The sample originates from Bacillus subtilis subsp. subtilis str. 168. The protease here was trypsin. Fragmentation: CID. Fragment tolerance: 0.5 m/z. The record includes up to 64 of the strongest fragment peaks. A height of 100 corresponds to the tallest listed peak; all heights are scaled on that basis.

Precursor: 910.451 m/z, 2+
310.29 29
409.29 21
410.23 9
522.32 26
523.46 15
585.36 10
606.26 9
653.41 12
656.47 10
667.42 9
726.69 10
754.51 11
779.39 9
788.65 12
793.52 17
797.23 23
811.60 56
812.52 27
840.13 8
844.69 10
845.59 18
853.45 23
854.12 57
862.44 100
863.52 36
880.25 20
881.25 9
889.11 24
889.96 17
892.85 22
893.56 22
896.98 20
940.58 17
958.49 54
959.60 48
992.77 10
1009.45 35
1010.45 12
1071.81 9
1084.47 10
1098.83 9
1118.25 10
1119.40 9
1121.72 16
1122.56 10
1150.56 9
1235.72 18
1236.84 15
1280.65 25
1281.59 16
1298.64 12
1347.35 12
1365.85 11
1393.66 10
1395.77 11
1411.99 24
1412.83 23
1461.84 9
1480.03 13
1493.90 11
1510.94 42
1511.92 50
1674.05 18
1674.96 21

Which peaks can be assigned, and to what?
310.29 -> y2+ | 409.29 -> y3+ | 522.32 -> y4+ | 653.41 -> y5+ | 754.51 -> y6+ | 811.60 -> y7+ | 958.49 -> y8+ | 1121.72 -> y9+ | 1235.72 -> y10+ | 797.23 -> y13++ | 853.45 -> y14++ | 585.36 -> b5+ | 862.44 -> b7+ | 1009.45 -> b8+ | 1298.64 -> b11+ | 1510.94 -> b13+ | 1674.05 -> b14+ | 793.52 -> y7-H2O+ | 940.58 -> y8-H2O+ | 1461.84 -> y12-H2O+ | 1150.56 -> b10-NH3+ | 1280.65 -> b11-H2O+ | 1393.66 -> b12-H2O+ | 1493.90 -> b13-NH3+ | 812.52 -> y7+ isotope | 863.52 -> b7+ isotope | 1010.45 -> b8+ isotope | 1122.56 -> y9+ isotope | 1236.84 -> y10+ isotope | 1674.96 -> b14+ isotope

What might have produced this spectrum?
(+43.01)-ALLDENYFGTMLVYK
Match confidence: fairly high